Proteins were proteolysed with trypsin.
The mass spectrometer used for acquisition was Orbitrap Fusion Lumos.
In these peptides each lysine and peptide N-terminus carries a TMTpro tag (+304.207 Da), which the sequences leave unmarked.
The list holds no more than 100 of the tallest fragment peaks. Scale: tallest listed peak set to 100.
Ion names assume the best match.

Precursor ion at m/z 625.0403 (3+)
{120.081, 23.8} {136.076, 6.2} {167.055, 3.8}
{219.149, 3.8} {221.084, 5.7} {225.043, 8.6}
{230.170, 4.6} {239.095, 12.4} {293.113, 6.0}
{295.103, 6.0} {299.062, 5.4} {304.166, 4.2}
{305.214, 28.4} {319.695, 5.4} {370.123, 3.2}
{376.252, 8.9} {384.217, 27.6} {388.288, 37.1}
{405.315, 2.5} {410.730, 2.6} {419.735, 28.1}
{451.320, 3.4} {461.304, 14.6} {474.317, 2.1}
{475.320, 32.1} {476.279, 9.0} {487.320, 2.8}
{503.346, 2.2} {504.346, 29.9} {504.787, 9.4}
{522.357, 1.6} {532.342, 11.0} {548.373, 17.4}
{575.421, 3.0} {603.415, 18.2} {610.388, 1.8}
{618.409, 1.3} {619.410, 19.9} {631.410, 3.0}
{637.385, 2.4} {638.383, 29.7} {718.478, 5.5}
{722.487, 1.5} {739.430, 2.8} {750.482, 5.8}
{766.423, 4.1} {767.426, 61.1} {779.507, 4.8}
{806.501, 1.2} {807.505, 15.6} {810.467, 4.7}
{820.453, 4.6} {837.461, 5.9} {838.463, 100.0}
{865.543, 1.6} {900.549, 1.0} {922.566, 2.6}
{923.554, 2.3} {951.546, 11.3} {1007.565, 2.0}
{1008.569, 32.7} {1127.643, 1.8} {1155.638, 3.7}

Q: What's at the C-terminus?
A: Proline (P).

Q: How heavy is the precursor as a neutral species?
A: In daltons, 1872.099, from (m/z − 1.00728) × 3.

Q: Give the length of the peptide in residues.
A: Peptide length = 12 residues.

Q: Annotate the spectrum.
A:
- y2 +KP, 548.373
- y3 +A, 619.410
- y4 +V, 718.478
- y5 +F, 865.543
- y6 +G, 922.566
- b1 +A, 376.252
- b2 +V, 475.320
- b3 +Y, 638.383
- b4 +E, 767.426
- b5 +A, 838.463
- b6 +I, 951.546
- b7 +G, 1008.569
- b8 +F, 1155.638
- b5-H2O, 820.453
- a3, 610.388
- a4, 739.430
- a5, 810.467
- a6, 923.554
- a8, 1127.643
- YE internal, 293.113
- GFV internal, 304.166
- AK internal, 504.346
- VAK internal, 603.415
- FVAK internal, 750.482
- imm F, 120.081
- imm Y, 136.076
- whole tag, 305.214

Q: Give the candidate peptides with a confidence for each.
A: AVYEAIGFVAKP
Match confidence: 0.99
Runners-up: none

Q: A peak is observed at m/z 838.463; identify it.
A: m/z 838.463 is assigned as b5, that is, the first 5 residues (AVYEA), charge 1+.

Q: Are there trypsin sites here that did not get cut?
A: Zero missed sites.